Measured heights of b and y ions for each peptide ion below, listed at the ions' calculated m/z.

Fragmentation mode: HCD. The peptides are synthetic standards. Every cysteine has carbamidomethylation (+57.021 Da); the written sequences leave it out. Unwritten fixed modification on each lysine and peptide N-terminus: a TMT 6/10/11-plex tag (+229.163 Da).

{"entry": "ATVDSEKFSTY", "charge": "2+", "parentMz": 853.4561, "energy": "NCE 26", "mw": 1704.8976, "msms": [[283.129, 2, "y2"], [301.207, 31, "b1"], [402.255, 21, "b2"], [501.323, 20, "b3"], [595.345, 37, "b7++"], [616.350, 100, "b4"], [668.879, 58, "b8++"], [703.382, 11, "b5"], [712.395, 57, "b9++"], [762.919, 73, "b10++"], [832.425, 30, "b6"], [874.487, 25, "y5"], [1003.530, 6, "y6"], [1090.562, 64, "y7"], [1189.683, 2, "b7"], [1205.589, 22, "y8"], [1304.657, 10, "y9"], [1405.705, 26, "y10"]]}

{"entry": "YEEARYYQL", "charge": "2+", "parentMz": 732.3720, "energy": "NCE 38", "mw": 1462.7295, "msms": [[132.102, 8, "y1"], [260.160, 20, "y2"], [393.234, 50, "b1"], [423.224, 5, "y3"], [439.732, 82, "b5++"], [521.264, 20, "b6++"], [522.276, 67, "b2"], [602.795, 28, "b7++"], [651.319, 100, "b3"], [666.825, 47, "b8++"], [722.356, 36, "b4"], [742.388, 8, "y5"], [813.425, 71, "y6"], [878.457, 5, "b5"], [942.468, 28, "y7"], [1071.510, 28, "y8"], [1204.584, 3, "b7"]]}

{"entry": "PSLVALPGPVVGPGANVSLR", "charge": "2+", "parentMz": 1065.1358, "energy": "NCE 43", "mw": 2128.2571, "msms": [[175.119, 18, "y1"], [288.203, 4, "y2"], [327.223, 1, "b1"], [375.235, 5, "y3"], [414.255, 67, "b2"], [474.303, 5, "y4"], [527.339, 96, "b3"], [588.346, 3, "y5"], [626.407, 100, "b4"], [659.383, 3, "y6"], [697.445, 97, "b5"], [716.405, 2, "y7"], [810.529, 25, "b6"], [813.458, 8, "y8"], [870.479, 16, "y9"], [964.603, 5, "b8"], [969.548, 6, "y10"], [1165.669, 7, "y12"], [1222.690, 6, "y13"], [1319.743, 52, "y14"], [1432.827, 7, "y15"], [1503.864, 11, "y16"], [1602.933, 4, "y17"]]}

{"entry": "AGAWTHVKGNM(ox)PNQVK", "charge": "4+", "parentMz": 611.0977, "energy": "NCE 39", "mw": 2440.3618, "msms": [[301.207, 6, "b1"], [302.205, 1, "y3++"], [358.229, 5, "b2"], [376.276, 100, "y1"], [407.753, 8, "y5++"], [427.230, 42, "b6++"], [429.266, 24, "b3"], [437.264, 22, "b8+++"], [456.271, 13, "b9+++"], [475.344, 54, "y2"], [476.764, 11, "b7++"], [494.286, 76, "b10+++"], [538.292, 1, "y7++"], [543.297, 27, "b11+++"], [575.648, 1, "b12+++"], [575.999, 1, "y11+++"], [603.403, 23, "y3"], [613.663, 8, "b13+++"], [615.345, 19, "b4"], [655.393, 9, "b8++"], [683.903, 3, "b9++"], [716.393, 30, "b5"], [740.925, 24, "b10++"], [745.432, 3, "y9++"], [794.966, 1, "y10++"], [814.498, 17, "y5"], [853.452, 4, "b6"], [952.520, 2, "b7"]]}

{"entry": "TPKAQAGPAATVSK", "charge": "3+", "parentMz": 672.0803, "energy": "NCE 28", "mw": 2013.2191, "msms": [[331.218, 50, "b1"], [463.308, 50, "y2"], [492.816, 50, "b5++"], [528.334, 50, "b6++"], [556.845, 100, "b7++"], [640.890, 100, "b9++"], [663.424, 100, "y4"], [676.409, 100, "b10++"], [726.932, 50, "b11++"], [842.512, 100, "y13++"]]}

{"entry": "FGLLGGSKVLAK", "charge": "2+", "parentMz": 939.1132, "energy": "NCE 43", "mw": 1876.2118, "msms": [[376.276, 32, "y1"], [377.239, 47, "b1"], [434.260, 100, "b2"], [447.313, 22, "y2"], [547.344, 57, "b3"], [560.397, 14, "y3"], [609.403, 3, "y8++"], [609.884, 5, "b8++"], [659.465, 6, "y4"], [660.428, 20, "b4"], [717.450, 12, "b5"], [774.471, 11, "b6"], [861.503, 11, "b7"], [1217.798, 6, "y8"], [1218.761, 11, "b8"], [1317.829, 4, "b9"], [1330.882, 3, "y9"], [1430.914, 2, "b10"]]}

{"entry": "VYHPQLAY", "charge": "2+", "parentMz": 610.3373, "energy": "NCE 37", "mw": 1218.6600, "msms": [[182.081, 3, "y1"], [253.118, 3, "y2"], [329.239, 22, "b1"], [363.710, 5, "b4++"], [427.740, 53, "b5++"], [484.282, 9, "b6++"], [492.302, 50, "b2"], [519.800, 1, "b7++"], [591.314, 2, "y5"], [629.361, 100, "b3"], [854.472, 3, "b5"]]}

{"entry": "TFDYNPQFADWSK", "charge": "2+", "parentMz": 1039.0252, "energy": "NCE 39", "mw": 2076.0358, "msms": [[331.218, 31, "b1"], [376.276, 39, "y1"], [463.308, 34, "y2"], [478.286, 12, "b2"], [593.313, 100, "b3"], [649.387, 58, "y3"], [756.377, 24, "b4"], [764.414, 13, "y4"], [835.451, 15, "y5"], [870.419, 49, "b5"], [967.472, 4, "b6"], [982.520, 13, "y6"], [1095.531, 8, "b7"], [1110.578, 3, "y7"], [1207.631, 23, "y8"], [1321.674, 4, "y9"], [1428.663, 7, "b10"], [1484.737, 3, "y10"]]}

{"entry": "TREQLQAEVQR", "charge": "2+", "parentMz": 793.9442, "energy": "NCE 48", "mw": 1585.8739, "msms": [[175.119, 100, "y1"], [303.178, 20, "y2"], [331.218, 15, "b1"], [402.246, 23, "y3"], [487.319, 12, "b2"], [493.285, 51, "b6++"], [528.804, 22, "b7++"], [593.325, 26, "b8++"], [602.326, 15, "y5"], [616.362, 26, "b3"], [857.504, 16, "b5"], [985.563, 13, "b6"], [1185.642, 10, "b8"]]}

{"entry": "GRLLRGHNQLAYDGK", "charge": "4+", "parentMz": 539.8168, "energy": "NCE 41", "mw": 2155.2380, "msms": [[222.150, 3, "b2++"], [340.552, 4, "b7+++"], [376.276, 30, "y1"], [378.567, 27, "b8+++"], [413.285, 2, "b5++"], [421.253, 100, "b9+++"], [433.297, 95, "y2"], [441.795, 3, "b6++"], [458.948, 31, "b10+++"], [482.627, 19, "b11+++"], [510.325, 10, "b7++"], [536.981, 3, "b12+++"], [548.324, 66, "y3"], [556.377, 2, "b3"], [567.346, 24, "b8++"], [575.323, 8, "b13+++"], [594.330, 2, "b14+++"], [631.376, 38, "b9++"], [687.918, 17, "b10++"], [711.387, 34, "y4"], [723.436, 6, "b11++"], [782.425, 22, "y5"], [895.509, 3, "y6"]]}